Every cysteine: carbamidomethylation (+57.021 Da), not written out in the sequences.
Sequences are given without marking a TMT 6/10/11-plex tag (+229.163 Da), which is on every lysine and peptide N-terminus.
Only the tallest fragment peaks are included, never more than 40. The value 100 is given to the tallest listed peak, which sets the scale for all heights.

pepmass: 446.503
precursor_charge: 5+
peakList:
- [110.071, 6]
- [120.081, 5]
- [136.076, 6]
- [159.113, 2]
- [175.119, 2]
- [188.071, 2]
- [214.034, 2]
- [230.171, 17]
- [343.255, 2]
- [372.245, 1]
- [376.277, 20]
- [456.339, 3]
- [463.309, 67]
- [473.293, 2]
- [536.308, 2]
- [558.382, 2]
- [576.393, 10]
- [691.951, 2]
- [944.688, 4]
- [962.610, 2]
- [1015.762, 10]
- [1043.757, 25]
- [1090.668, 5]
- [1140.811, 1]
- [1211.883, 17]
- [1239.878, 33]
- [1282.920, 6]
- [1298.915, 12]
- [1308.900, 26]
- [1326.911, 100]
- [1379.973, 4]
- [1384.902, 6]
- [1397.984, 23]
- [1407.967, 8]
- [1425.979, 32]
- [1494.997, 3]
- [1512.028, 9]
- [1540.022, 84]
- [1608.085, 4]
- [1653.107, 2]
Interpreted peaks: whole tag at 230.171; y(1) at 376.277; y(2) at 463.309; y(3)-H2O at 558.382; y(3) at 576.393; b(2) at 944.688; a(3) at 1015.762; b(3) at 1043.757; b(4) at 1140.811; a(5) at 1211.883; b(5) at 1239.878; a(6) at 1298.915; b(6)-H2O at 1308.900; b(6) at 1326.911; a(7) at 1397.984; b(7)-H2O at 1407.967; b(7) at 1425.979; a(8) at 1512.028; b(8) at 1540.022; b(9) at 1653.107
Candidate peptides: {"KKVPVSVNLLSK": "very high, 99%"}
Modified residues: only the fixed ones
Elemental formula: C92[13C]16H190N20[15N]4O24
Matched intensity: 88%
Bonds covered: 10 of 11
Protein's organism: Homo sapiens
Observed mass: 2227.479 Da

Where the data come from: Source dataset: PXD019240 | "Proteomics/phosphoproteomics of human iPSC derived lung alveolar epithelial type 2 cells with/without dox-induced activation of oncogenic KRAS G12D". Species sampled: Homo sapiens. Sample conditions: strain: iPSC line with NKX2-1 GFP and SFTPC tdTomato reporters; material: iPSC-derived alveolar epithelial type 2 cells; genotype: doxycycline-inducible KRAS G12D in AAVS1; extract: whole proteome; tmt mix: doxycycline vs vehicle. The proteins were cleaved with trypsin. Tandem mass spectra were obtained on Q Exactive HF-X. Fragments with a clear isotope pattern were recalculated as singly charged ions.